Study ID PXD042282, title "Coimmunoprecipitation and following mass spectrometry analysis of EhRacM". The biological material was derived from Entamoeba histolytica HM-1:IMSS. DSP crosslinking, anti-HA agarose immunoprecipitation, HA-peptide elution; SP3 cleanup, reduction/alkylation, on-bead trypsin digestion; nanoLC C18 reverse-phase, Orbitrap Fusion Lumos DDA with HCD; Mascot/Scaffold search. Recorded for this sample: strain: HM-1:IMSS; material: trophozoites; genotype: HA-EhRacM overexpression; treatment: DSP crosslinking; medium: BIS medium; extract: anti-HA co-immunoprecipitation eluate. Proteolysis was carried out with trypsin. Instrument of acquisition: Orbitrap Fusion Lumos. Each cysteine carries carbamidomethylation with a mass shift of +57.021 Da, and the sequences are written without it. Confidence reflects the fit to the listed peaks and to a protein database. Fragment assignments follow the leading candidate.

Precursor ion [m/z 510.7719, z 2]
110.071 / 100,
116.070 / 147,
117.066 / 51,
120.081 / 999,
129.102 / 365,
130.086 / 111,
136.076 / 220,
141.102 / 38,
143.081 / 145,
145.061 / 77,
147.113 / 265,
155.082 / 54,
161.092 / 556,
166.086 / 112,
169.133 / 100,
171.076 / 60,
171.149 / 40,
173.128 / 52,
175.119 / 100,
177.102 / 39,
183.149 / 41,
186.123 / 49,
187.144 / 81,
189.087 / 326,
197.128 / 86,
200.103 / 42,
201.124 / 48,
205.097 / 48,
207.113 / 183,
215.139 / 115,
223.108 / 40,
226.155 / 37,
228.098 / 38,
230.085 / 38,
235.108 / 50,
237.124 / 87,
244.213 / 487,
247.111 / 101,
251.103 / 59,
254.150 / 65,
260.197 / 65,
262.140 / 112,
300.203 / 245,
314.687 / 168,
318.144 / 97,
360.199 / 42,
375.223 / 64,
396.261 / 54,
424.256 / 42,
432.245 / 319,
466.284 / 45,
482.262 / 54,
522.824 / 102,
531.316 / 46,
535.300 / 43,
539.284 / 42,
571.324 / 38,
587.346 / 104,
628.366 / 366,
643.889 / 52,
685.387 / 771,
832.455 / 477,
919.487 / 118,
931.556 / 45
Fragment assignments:
- 147.113: y1
- 262.140: y2
- 375.223: y3
- 432.245: y4
- 531.316: y5
- 628.366: y6
- 314.687: y6^2
- 685.387: y7
- 832.455: y8
- 919.487: y9
- 189.087: b2
- 129.102: y1-H2O
- 130.086: y1-NH3
- 171.076: b2-H2O
- 318.144: b3-H2O
- 161.092: a2
- 155.082: int. GP
- 169.133: int. PV-CO
- 177.102: int. FG-CO
- 197.128: int. PV
- 205.097: int. FG
- 207.113: int. SF-CO
- 235.108: int. SF
- 254.150: int. GPV
- 482.262: int. PVGLD
- 120.081: F immonium
Peptide candidates:
  TSFGPVGLDK (prob. 99%)
Chemical formula: C46H73N11O15
Theoretical neutral mass: 1019.5288 Da
Mass error: +0.5 ppm
Protein match: T-complex protein 1 subunit alpha (EHI_155220, C4LW75)
Residues: 37-46
Protein's organism: Entamoeba histolytica
Neutral mass: 1019.529 Da